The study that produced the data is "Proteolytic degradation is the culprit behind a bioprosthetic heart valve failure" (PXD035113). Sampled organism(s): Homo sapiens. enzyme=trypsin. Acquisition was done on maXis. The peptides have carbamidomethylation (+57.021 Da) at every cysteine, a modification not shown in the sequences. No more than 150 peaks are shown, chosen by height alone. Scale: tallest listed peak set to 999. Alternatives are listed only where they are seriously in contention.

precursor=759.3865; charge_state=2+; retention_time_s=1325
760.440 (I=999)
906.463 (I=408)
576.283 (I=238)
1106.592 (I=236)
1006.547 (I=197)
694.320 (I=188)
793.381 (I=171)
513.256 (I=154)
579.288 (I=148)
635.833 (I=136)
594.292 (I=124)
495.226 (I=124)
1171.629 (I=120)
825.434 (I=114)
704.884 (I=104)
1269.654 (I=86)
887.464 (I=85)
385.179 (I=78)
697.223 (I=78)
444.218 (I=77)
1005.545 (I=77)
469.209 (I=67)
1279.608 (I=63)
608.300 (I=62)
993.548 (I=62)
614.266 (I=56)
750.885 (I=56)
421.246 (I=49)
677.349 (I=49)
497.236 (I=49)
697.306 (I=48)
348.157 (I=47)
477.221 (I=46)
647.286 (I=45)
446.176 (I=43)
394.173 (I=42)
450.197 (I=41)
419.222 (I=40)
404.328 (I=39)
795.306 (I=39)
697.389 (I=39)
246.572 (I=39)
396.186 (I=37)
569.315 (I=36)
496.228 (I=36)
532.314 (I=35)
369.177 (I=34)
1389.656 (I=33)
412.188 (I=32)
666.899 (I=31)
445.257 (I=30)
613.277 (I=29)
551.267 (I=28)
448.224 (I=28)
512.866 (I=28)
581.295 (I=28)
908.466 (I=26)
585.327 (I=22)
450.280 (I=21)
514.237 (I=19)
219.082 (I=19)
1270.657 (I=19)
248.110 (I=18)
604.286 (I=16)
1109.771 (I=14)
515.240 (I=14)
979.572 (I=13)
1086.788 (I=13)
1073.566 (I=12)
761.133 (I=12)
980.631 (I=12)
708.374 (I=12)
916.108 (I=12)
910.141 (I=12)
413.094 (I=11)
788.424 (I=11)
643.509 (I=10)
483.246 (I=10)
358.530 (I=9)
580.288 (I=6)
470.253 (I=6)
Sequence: FTYTVLVDGCSKK (confidence 0.99)
Calculated mass: 1516.7596 Da
Error: -0.7 ppm
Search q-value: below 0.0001
Protein: Collagen alpha-2(I) chain (COL1A2, P08123)
Position in protein: 1308-1320
Protein's organism: Homo sapiens
Measured neutral mass: 1516.758 Da
Stretches of unproven order: F1-T2, G9-K13
Labelled peaks:
* 906.463 = y8
* 1106.592 = y10
* 694.320 = y6
* 793.381 = y7
* 579.288 = y5
* 594.292 = b5-H2O
* 495.226 = b4-H2O
* 1269.654 = y11
* 1005.545 = y9
* 750.885 = precursor-NH3++
* 677.349 = y12-NH3++
* 394.173 = b3-H2O
* 496.228 = b4-H2O 13C
* 412.188 = b3
* 1270.657 = y11 13C
* 580.288 = y5 13C